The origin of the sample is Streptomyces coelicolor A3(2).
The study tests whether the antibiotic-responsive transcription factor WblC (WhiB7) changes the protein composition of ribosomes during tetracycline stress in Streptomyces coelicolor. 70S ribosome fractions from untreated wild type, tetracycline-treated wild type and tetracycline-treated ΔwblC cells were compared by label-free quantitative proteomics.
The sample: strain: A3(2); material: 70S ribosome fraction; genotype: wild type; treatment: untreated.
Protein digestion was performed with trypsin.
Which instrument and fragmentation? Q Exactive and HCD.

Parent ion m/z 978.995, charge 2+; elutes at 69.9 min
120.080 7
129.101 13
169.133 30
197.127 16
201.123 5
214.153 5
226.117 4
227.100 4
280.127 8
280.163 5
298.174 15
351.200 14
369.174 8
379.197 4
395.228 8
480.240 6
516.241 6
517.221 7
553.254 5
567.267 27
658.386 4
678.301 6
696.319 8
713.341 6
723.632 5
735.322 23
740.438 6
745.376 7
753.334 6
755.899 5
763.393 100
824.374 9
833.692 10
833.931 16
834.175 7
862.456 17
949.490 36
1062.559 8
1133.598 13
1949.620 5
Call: [Gln->pyro-Glu]-QAPVTDTGAAISVPVGDFTK
Estimated confidence: almost certain, 99%
Modified residues: cyclisation to pyroglutamate on the N-terminus; Chemical formula: C87H137N21O30; Explained intensity: 82%; Bond coverage: 12 of 19; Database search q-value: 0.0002; Measured neutral mass: 1955.975 Da
Assignments: 395.228 is y3, 567.267 is y5, 763.393 is y7, 862.456 is y8, 949.490 is y9, 1062.559 is y10, 1133.598 is y11, 280.127 is b3, 379.197 is b4, 480.240 is b5, 696.319 is b7, 753.334 is b8, 824.374 is b9, 129.101 is y1-H2O, 745.376 is y7-H2O, 678.301 is b7-H2O, 735.322 is b8-H2O, 351.200 is a4, 169.133 is internal PV-CO, 197.127 is internal PV, 201.123 is internal VT, 280.163 is internal PVT-H2O, 298.174 is internal PVT, 369.174 is internal PVGD, 516.241 is internal PVGDF, 120.080 is imm F